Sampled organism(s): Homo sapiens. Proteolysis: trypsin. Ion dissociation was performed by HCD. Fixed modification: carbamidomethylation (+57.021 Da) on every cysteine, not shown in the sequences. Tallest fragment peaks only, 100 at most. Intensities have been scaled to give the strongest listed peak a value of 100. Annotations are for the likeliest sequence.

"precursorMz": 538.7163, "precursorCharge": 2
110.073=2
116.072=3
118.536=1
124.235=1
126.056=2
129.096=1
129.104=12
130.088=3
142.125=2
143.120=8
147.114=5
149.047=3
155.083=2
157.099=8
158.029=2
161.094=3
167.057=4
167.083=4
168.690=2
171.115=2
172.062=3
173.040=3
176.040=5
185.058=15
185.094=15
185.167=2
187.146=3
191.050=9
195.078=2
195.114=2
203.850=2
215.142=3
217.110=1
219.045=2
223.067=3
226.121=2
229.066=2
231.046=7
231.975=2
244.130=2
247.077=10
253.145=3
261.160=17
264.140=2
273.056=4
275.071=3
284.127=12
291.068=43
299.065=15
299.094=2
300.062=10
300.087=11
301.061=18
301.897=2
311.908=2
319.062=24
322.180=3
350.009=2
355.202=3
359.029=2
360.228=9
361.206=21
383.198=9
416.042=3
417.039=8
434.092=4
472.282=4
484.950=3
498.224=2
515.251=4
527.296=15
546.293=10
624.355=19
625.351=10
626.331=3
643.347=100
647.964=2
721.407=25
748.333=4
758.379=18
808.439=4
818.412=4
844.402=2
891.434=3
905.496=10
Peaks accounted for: 129.104: y1-H2O; 130.088: y1-NH3; 147.114: y1; 244.130: y2-NH3; 261.160: y2; 284.127: internal-PGE; 301.061: b2-H2O; 322.180: y6^2+; 360.228: y3; 383.198: internal-PGEV; 546.293: y5; 626.331: y6-NH3; 643.347: y6; 758.379: y7
Peptide candidates:
1. [Carbamyl]-DCDPGEVNK: 0.90
Modifications: carbamylation on the N-terminus; Calculated mass: 1075.4240 Da; Error: -5.6 ppm; Bond coverage: 6 of 8; Protein: Large ribosomal subunit protein mL39 (MRPL39, Q9NYK5); Location: 132-140; Organism: Homo sapiens